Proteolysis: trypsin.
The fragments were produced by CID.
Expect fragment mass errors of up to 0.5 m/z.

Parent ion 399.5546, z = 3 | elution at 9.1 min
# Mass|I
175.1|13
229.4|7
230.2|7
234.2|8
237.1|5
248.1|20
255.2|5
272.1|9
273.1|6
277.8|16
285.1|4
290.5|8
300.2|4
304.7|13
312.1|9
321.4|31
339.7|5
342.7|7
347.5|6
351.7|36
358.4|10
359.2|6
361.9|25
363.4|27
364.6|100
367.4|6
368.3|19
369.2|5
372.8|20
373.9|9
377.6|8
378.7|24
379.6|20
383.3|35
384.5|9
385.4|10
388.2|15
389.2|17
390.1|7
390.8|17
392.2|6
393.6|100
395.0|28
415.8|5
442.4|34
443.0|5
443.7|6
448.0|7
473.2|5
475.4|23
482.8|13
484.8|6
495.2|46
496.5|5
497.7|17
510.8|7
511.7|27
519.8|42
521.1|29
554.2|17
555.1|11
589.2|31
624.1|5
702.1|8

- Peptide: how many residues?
  8 amino acid residues.

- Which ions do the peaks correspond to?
  393.6 [precursor-H2O+++]; 495.2 [b3]; 351.7 [y5++]; 589.2 [y4]; 511.7 [b7++]; 361.9 [b5++]; 248.1 [b3++]; 304.7 [b4++]; 175.1 [y1]; 312.1 [y2]; 702.1 [y5]

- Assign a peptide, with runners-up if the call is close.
  (+229.16)-GAHLNYHR
How sure: 95%
Also possible: nothing close

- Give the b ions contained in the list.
  b3, b4, b5 and b7.

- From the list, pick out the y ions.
  y1, y2, y4 and y5.

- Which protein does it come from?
  Mitochondrial nicotinamide adenine dinucleotide transporter SLC25A51 (Slc25a51, Q5HZI9), residues 272 to 279.

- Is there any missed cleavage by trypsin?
  The peptide contains none.